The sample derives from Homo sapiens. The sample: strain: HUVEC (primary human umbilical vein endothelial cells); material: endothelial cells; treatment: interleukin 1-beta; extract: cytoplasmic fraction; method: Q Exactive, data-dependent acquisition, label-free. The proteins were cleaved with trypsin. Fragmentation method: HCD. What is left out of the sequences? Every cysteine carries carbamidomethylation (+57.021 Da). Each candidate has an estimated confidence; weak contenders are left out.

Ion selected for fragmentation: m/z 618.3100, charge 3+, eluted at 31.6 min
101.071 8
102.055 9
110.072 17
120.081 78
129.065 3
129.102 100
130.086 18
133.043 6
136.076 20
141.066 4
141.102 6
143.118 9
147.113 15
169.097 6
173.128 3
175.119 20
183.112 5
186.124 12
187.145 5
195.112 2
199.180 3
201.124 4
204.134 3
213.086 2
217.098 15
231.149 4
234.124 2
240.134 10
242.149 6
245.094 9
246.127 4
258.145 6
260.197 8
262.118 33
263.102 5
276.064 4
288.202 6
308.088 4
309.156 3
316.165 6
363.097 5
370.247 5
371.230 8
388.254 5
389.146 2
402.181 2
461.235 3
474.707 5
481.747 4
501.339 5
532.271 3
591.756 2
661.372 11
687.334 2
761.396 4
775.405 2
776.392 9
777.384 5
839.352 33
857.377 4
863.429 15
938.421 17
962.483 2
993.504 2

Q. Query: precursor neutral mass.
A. 1851.908 Da, which is the difference m/z − 1.00728 multiplied by 3.

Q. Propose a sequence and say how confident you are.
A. {"KFDEKENVSN[+0.9840]CIQLK": "99%"}

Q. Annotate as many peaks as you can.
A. immonium Q at 101.071 | immonium E at 102.055 | immonium F at 120.081 | y1-H2O at 129.102 | y1-NH3 at 130.086 | immonium C(cam) at 133.043 | y1 at 147.113 | y2 at 260.197 | SN[+0.9840]C internal at 363.097 | y3-H2O at 370.247 | y3-NH3 at 371.230 | y3 at 388.254 | N[+0.9840]CI internal at 389.146 | CIQ internal at 402.181 | y8 2+ at 481.747 | y4 at 501.339 | y5 at 661.372 | y6 at 776.392 | b6 at 777.384 | y7 at 863.429 | y8 at 962.483

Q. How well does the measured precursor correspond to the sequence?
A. Referenced to the computed m/z of 618.3085, the error is +2.4 ppm.

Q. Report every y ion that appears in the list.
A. y1, y2, y3, y4, y5, y6, y7 and y8.